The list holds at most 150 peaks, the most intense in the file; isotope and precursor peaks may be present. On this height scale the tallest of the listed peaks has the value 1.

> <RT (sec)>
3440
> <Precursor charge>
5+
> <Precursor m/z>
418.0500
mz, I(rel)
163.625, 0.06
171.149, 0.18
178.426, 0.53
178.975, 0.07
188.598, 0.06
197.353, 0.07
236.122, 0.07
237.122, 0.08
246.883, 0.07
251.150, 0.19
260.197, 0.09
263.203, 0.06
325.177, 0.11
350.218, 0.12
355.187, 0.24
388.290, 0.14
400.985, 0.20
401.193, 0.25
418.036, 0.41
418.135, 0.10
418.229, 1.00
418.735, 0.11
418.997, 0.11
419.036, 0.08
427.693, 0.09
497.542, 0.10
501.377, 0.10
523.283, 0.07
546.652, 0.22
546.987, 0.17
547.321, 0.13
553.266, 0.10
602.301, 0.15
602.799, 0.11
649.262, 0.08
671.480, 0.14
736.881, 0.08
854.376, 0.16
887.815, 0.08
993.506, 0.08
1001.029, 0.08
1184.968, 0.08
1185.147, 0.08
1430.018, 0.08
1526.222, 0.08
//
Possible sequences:
  VVLHPNYHQVDIGLIKLK	highly likely
Modifications: none
Explained intensity: 21%
Bond coverage: 6 of 17
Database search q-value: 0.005
Organism: Homo sapiens
Matched peaks: y_2 260.197, y_3 388.290, y_4 501.377, y_6 671.480, y_14^3 546.652, b_13^2 736.881, a_2 171.149, internal-VLH 350.218, y_14^3 iso1 546.987, y_14^3 iso2 547.321

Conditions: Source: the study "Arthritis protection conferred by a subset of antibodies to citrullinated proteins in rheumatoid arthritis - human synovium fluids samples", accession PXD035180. The sample analysed here came from Homo sapiens. Synovial fluid from rheumatoid arthritis patients was subjected to immunoprecipitation with monoclonal anti-citrullinated protein antibodies (E4, L2, and the non-citrulline-binding mutant E4m) to identify captured proteins. Experimental condition: material: synovial fluid, immunoprecipitated; clinical group: rheumatoid arthritis. Protein digestion was performed with trypsin. Instrument: Orbitrap Fusion Lumos (fragmentation by HCD).